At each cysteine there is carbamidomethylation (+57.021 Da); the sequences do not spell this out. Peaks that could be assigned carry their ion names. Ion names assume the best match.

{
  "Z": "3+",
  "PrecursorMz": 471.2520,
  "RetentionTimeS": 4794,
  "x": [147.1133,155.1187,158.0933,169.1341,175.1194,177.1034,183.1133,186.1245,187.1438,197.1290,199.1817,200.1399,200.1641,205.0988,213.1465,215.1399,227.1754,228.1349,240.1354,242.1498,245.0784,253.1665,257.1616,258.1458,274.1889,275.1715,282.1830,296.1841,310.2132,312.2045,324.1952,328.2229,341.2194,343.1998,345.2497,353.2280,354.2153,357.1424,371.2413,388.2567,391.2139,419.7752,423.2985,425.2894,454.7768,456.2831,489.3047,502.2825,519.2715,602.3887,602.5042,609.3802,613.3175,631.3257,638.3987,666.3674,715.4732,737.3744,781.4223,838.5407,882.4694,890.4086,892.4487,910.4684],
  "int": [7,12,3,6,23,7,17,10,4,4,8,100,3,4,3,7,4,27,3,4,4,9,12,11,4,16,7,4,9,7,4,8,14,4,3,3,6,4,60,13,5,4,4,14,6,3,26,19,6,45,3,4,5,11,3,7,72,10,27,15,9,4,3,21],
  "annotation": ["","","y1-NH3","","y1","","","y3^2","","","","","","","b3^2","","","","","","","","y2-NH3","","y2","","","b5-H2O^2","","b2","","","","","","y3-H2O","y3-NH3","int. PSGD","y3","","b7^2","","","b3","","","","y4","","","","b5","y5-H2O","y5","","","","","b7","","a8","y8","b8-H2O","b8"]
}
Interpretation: (+42.01)-IRLPSGDEMPVR, favoured
Neutral mass: 1410.734 Da

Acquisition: The sample comes from Bombyx mori. The sample: material: whole animal; time: pupa, day 3 post-pupation; stage: pupa. The protease here was trypsin. Note that the data were acquired on Orbitrap Exploris 480 with HCD fragmentation.